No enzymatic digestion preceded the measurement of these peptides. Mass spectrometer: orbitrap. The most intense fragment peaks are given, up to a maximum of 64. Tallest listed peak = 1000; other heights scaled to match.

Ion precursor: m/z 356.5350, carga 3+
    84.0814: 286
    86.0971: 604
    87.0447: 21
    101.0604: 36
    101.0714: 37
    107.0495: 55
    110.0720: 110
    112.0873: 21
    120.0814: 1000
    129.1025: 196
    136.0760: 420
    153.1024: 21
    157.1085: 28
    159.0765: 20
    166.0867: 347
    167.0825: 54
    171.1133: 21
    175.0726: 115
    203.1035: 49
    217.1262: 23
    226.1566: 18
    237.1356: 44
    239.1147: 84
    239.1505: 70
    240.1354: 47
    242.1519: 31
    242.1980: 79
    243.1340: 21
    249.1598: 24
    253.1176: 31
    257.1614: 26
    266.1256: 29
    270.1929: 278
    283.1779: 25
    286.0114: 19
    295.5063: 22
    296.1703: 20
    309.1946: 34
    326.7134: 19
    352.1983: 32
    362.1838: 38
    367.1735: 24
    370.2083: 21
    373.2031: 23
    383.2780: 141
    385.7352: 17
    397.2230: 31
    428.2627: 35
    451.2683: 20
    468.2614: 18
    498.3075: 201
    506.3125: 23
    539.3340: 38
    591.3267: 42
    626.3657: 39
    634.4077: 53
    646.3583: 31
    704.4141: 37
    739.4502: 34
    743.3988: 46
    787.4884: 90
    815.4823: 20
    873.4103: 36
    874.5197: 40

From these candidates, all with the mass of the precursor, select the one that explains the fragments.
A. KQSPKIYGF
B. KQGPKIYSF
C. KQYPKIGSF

Choice B (KQGPKIYSF).

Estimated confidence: 0.99
What each peak is: F immonium at 120.0814; L/I immonium at 86.0971; Y immonium at 136.0760; y1 at 166.0867; K-NH3 immonium at 84.0814; a7 at 787.4884; b2-H2O at 239.1505; b6-H2O at 634.4077; b2-NH3 at 240.1354; b5 at 539.3340; Q immonium at 101.0714; y2 at 253.1176; y7-H2O 2+ at 397.2230; b2 at 257.1614; int. GPK at 283.1779; b3-H2O at 296.1703; b7 at 815.4823; b6 2+ at 326.7134; int. PK at 226.1566